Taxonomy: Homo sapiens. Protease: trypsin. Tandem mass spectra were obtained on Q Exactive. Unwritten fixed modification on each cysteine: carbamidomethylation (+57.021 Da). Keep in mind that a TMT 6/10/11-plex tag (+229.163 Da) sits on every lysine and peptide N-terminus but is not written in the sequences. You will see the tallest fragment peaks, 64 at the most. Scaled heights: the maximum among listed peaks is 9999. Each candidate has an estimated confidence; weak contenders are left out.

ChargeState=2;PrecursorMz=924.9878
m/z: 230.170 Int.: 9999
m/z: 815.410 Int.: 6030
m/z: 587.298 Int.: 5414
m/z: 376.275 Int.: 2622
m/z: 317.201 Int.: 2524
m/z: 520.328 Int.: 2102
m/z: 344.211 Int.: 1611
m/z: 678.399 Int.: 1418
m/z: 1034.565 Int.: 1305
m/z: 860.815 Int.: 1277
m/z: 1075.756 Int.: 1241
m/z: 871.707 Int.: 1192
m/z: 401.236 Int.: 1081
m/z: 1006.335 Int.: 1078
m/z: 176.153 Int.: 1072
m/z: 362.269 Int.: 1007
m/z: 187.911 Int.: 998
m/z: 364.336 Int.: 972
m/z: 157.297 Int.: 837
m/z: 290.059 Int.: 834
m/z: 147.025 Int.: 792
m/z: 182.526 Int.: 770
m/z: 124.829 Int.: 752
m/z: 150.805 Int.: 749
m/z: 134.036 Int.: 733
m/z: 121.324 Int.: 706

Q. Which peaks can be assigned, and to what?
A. y1 +K at 376.28; y3 +SG at 520.33; y5 +GT at 678.40; y8 +VQE at 1034.57; b1 +N at 344.21; b2 +G at 401.24; b4 +AD at 587.30; b6 +ID at 815.41; cleaved tag at 230.17

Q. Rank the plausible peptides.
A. NGADIDVQEGTSGK 0.99

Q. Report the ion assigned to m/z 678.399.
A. The ion observed at m/z 678.399 is y5. It represents the last 5 residues (GTSGK), charge 1+.

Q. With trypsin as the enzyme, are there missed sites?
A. The peptide contains none.

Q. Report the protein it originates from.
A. NF-kappa-B inhibitor epsilon (NFKBIE, O00221), residues 392 to 405.